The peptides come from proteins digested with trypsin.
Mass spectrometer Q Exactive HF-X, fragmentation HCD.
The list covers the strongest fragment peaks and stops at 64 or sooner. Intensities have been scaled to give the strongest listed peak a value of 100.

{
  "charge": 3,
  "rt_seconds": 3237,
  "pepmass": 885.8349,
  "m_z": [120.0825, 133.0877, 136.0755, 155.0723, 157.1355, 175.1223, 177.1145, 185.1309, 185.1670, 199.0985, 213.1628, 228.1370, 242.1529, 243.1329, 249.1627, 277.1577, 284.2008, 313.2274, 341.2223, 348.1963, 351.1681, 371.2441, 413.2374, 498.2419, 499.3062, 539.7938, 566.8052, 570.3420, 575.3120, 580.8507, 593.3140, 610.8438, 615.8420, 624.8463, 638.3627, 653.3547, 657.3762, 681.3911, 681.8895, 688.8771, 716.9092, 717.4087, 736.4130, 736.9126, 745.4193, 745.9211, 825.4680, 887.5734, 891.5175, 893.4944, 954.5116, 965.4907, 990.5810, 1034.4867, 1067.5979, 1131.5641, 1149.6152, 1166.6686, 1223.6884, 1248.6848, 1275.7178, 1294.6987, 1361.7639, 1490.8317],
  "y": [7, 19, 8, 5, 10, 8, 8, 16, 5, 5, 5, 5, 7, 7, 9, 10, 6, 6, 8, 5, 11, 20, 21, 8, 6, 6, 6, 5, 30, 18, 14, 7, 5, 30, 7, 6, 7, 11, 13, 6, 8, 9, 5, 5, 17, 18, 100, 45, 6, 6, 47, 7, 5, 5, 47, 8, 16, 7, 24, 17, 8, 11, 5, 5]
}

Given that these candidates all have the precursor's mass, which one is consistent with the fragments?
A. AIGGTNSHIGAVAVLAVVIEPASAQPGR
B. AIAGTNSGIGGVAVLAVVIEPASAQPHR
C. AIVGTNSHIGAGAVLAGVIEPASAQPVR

C: AIVGTNSHIGAGAVLAGVIEPASAQPVR.

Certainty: secure, 99%
Explained peaks:
175.1223: y1
371.2441: y3
499.3062: y4
570.3420: y5
657.3762: y6
825.4680: y8
413.2374: y8++
954.5116: y9
1067.5979: y10
1166.6686: y11
1223.6884: y12
185.1309: b2
284.2008: b3
341.2223: b4
893.4944: b9
539.7938: b12++
1149.6152: b13
575.3120: b13++
1248.6848: b14
624.8463: b14++
1361.7639: b15
681.3911: b15++
716.9092: b16++
745.4193: b17++
615.8420: b14-H2O++
736.4130: b17-H2O++
736.9126: b17-NH3++
157.1355: a2
313.2274: a4
185.1670: internal IV-CO
213.1628: internal IV
228.1370: internal GAV
242.1529: internal IGA
681.8895: b15++ 13C
717.4087: b16++ 13C
745.9211: b17++ 13C